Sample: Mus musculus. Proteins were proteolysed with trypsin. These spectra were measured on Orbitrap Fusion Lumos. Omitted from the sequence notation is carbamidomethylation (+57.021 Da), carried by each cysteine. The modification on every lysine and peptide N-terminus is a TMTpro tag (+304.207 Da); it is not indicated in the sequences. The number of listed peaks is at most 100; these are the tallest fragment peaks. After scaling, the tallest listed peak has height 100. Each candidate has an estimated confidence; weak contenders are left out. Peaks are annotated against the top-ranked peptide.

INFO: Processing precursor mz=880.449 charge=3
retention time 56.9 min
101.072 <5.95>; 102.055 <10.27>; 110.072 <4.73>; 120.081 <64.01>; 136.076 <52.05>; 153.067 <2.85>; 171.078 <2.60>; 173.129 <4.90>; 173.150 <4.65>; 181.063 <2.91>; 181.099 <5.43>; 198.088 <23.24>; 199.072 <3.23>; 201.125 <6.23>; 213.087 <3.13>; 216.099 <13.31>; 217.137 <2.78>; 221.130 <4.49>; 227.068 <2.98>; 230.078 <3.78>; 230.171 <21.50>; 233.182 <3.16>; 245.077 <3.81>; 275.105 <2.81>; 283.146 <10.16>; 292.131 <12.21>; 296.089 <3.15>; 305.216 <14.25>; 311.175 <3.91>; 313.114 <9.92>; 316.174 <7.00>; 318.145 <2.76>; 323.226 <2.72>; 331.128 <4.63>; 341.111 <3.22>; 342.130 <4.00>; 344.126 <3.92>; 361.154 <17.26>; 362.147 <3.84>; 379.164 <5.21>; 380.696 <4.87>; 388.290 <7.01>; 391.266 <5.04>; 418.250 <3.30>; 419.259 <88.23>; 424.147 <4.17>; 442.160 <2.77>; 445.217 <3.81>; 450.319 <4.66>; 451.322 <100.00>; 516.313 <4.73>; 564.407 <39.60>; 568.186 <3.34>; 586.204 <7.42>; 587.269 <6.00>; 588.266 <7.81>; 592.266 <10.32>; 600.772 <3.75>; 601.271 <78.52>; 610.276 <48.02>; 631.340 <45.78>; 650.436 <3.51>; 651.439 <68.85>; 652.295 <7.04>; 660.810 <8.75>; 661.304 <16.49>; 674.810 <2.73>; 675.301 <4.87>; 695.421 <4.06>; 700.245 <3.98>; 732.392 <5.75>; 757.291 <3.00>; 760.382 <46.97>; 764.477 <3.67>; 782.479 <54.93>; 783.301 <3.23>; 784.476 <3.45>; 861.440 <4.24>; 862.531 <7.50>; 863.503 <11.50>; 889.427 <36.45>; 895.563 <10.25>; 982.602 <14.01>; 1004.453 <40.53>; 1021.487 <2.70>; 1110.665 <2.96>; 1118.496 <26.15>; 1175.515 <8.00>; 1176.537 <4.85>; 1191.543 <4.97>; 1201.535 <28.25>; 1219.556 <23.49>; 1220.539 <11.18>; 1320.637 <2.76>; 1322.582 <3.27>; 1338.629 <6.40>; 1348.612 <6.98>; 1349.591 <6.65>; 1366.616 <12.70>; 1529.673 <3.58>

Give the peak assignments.
- 451.322: y1+
- 564.407: y2+
- 651.439: y3+
- 782.479: y4+
- 895.563: y5+
- 982.602: y6+
- 1110.665: y7+
- 419.259: b1+
- 516.313: b2+
- 631.340: b3+
- 760.382: b4+
- 889.427: b5+
- 1004.453: b6+
- 1118.496: b7+
- 1219.556: b8+
- 1366.616: b9+
- 1529.673: b10+
- 764.477: y4-H2O+
- 1201.535: b8-H2O+
- 1348.612: b9-H2O+
- 1349.591: b9-NH3+
- 391.266: a1+
- 732.392: a4+
- 1191.543: a8+
- 1338.629: a9+
- 173.129: internal SL-CO
- 198.088: internal NT-H2O
- 201.125: internal SL
- 213.087: internal PD
- 216.099: internal NT
- 227.068: internal DE-H2O
- 230.078: internal DN
- 245.077: internal DE
- 292.131: internal YQ
- 313.114: internal DNT-H2O
- 331.128: internal DNT
- 342.130: internal PDE
- 361.154: internal YQS-H2O
- 379.164: internal YQS
- 586.204: internal PDEED
- 700.245: internal PDEEDN
- 101.072: immonium Q
- 102.055: immonium E
- 120.081: immonium F
- 136.076: immonium Y
- 305.216: whole tag

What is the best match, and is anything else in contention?
1. NPDEEDNTFYQSLMSLK, very strong

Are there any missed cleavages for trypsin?
Count: 0.

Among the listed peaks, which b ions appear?
b1, b2, b3, b4, b5, b6, b7, b8, b9 and b10.

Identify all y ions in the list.
y1, y2, y3, y4, y5, y6 and y7.

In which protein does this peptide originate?
Latexin (Lxn, P70202), residues 98 to 114.